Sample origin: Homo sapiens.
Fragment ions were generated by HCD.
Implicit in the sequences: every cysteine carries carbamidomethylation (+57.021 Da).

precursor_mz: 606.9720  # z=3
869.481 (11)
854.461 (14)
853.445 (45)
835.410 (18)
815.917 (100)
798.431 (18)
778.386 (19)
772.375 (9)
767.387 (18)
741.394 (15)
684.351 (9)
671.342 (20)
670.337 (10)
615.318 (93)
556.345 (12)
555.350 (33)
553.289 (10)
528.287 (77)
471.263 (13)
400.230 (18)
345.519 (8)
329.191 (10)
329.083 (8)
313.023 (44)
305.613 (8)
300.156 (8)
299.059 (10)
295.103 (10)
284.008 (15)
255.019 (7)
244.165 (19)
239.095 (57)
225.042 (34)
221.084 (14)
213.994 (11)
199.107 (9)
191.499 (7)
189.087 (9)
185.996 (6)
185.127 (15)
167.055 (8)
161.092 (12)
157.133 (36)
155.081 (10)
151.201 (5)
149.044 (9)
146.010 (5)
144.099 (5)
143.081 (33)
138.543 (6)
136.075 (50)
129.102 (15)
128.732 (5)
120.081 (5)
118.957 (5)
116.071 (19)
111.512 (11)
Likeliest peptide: STPSSRPASLGYSGAAGPR
ID confidence: very strong, 99%
Mods: none; Molecular formula: C76H123N25O27; Precursor error: -4.3 ppm; Protein match: Ubiquitin-like protein 7 (UBL7, Q96S82); Species: Homo sapiens; Residues whose order the peaks leave open: S1-T2, S4-L10, G17-R19
Explained peaks: 815.917: y17^2, 615.318: y7, 528.287: y6, 136.075: Imm-Y, 143.081: internal AA, 671.342: y14-18^2, 778.386: y8, 835.410: y9, 400.230: y4, 767.387: y16^2, 471.263: y5, 161.092: a2, 155.081: internal GP, 329.191: y3, 189.087: b2, 199.107: internal TP